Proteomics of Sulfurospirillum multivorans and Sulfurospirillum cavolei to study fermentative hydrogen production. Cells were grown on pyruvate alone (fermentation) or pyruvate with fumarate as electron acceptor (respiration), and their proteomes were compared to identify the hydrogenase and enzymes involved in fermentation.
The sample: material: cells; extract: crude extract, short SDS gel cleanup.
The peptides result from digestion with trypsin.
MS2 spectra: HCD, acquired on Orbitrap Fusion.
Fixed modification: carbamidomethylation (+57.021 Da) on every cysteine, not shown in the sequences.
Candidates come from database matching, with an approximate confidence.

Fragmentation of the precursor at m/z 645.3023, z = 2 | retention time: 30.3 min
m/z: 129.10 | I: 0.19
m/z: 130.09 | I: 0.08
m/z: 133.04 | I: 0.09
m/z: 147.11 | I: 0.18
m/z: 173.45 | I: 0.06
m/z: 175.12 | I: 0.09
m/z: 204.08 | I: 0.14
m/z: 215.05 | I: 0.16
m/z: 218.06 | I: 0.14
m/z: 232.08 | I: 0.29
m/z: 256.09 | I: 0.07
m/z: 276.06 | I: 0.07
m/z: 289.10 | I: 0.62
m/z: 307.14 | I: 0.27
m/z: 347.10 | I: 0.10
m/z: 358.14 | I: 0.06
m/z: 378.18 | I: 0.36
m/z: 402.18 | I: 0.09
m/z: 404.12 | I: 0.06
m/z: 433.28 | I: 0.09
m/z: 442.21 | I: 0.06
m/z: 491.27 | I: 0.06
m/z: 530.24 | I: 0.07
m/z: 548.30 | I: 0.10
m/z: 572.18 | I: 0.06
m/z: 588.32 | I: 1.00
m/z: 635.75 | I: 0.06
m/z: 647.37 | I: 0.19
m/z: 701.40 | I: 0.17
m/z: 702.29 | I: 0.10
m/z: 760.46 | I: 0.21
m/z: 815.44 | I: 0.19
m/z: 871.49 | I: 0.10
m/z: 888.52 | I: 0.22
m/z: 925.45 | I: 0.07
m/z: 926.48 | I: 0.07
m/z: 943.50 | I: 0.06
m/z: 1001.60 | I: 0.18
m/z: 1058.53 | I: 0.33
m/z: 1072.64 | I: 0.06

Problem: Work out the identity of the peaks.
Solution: y1-H2O (129.10), y1-NH3 (130.09), immonium C(cam) (133.04), y1 (147.11), a2 (204.08), b2 (232.08), internal CD (276.06), y2 (307.14), b3 (347.10), internal DQN (358.14), y3 (378.18), internal CDQ (404.12), internal PIAC (442.21), y4 (491.27), b5-NH3 (572.18), y5 (588.32), y6 (701.40), b6 (702.29), y7 (815.44), y8-NH3 (926.48), y8 (943.50), y9 (1058.53)

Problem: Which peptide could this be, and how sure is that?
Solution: ACDQNLPIACK (confidence 0.99)
Another precursor seems to contribute: CGALQIVDASKK/2 at m/z 645.35, with b2 (218.06), b3 (289.10), b4 (402.18), y4 (433.28), b5 (530.24), y5 (548.30), y6 (647.37), y7 (760.46), y8 (888.52), y9 (1001.60), y10 (1072.64)